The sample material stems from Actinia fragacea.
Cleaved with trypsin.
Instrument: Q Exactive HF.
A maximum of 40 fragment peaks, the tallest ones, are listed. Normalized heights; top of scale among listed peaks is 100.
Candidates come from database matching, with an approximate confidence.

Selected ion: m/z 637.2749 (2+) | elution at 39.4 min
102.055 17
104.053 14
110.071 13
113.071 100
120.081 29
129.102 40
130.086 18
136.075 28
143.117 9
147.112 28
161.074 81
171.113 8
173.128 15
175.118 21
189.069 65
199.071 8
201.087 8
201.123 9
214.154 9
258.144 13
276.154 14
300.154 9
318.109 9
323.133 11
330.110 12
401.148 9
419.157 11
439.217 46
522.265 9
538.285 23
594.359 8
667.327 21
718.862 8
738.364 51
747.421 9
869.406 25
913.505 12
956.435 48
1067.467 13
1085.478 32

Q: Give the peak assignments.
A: 147.112 y1+ +K | 276.154 y2+ +E | 439.217 y3+ +Y | 538.285 y4+ +V | 667.327 y5+ +E | 738.364 y6+ +A | 869.406 y7+ +M | 956.435 y8+ +S | 1085.478 y9+ +E | 189.069 b2+ +GM | 318.109 b3+ +E | 129.102 y1-H2O+ | 130.086 y1-NH3+ | 258.144 y2-H2O+ | 1067.467 y9-H2O+ | 161.074 a2+ | 201.087 internal AE | 300.154 internal AEV | 419.157 internal ESMA | 102.055 imm E | 104.053 imm M | 136.075 imm Y

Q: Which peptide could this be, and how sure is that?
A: {"GMESMAEVYEK": "99%"}

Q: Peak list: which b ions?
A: b2 and b3.

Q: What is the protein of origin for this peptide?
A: heme oxygenase (biliverdin-producing) (LOC116298139, A0A6P8I4I4, Actinia tenebrosa), residues 134 to 144.

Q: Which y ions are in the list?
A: y1, y2, y3, y4, y5, y6, y7, y8 and y9.

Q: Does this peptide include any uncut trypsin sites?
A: No.